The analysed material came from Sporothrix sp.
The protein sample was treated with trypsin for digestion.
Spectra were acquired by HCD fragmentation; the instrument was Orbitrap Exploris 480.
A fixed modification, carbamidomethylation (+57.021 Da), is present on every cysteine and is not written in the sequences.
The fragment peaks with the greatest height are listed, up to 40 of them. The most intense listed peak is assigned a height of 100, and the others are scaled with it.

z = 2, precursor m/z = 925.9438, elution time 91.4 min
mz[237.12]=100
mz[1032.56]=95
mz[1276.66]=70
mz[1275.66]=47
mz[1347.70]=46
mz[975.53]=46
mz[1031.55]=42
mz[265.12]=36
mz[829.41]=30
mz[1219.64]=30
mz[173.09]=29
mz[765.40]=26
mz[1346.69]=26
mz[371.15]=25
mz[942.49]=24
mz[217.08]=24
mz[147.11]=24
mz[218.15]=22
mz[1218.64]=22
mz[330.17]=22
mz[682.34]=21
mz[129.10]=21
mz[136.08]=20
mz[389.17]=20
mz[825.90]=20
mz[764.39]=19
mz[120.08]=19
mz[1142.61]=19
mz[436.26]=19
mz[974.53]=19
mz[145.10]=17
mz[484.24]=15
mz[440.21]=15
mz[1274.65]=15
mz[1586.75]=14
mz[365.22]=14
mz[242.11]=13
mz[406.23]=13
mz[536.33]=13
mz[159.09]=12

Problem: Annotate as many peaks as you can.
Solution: y1 +K at 147.11, y2 +A at 218.15, y4 +TS at 406.23, y6 +FE at 682.34, y7 +F at 829.41, y8 +L at 942.49, y10 +SL at 1142.61, y14 at 1586.75, b2 +TY at 265.12, y1-H2O at 129.10, a2 at 237.12, internal-ESL at 330.17, internal-ETSA at 389.17, imm. F at 120.08, imm. Y at 136.08

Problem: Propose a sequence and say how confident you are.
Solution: TYADEESLLFFETSAK
Match confidence: high
Next best: none close